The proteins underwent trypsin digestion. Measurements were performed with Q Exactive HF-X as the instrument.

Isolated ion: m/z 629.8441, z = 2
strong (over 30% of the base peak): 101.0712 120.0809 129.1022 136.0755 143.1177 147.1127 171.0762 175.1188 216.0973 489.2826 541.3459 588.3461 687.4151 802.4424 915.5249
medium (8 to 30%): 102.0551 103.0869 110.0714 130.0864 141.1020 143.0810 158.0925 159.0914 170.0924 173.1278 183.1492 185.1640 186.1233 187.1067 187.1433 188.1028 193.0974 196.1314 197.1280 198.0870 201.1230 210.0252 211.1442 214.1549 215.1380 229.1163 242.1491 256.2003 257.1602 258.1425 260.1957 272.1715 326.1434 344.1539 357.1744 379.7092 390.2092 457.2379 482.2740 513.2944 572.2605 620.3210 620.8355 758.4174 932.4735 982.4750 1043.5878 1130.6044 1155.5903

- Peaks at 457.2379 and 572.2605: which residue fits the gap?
  The peaks are 115.0226 apart, matching aspartate (D) with residue mass 115.0269.

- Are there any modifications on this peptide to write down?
  Yes. Modification(s): carbamidomethylation on the N-terminus.

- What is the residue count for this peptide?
  Number of residues: 11.

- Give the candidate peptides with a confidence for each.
  (+57.02)-ASQLDVVVTNR - 85%

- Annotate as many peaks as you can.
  {"101.0712": "a1", "175.1188": "y1", "802.4424": "y7", "915.5249": "y8", "588.3461": "y5", "687.4151": "y6", "216.0973": "b2", "489.2826": "y4", "326.1434": "b3-H2O", "1043.5878": "y9", "198.0870": "b2-H2O", "390.2092": "y3", "344.1539": "b3", "201.1230": "internal VT", "158.0925": "y1-NH3", "572.2605": "b5", "242.1491": "internal QL", "620.8355": "prec-H2O^2", "1130.6044": "y10", "173.1278": "internal VT-CO", "188.1028": "a2", "457.2379": "b4", "229.1163": "internal LD", "357.1744": "internal QLD", "214.1549": "internal QL-CO", "513.2944": "y9-H2O^2"}

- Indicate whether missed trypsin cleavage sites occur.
  No missed cleavages.

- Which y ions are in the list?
  y1, y3, y4, y5, y6, y7, y8, y9 and y10.

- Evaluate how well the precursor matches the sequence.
  Taking 629.8411 as the calculated m/z, the error equals +4.7 ppm.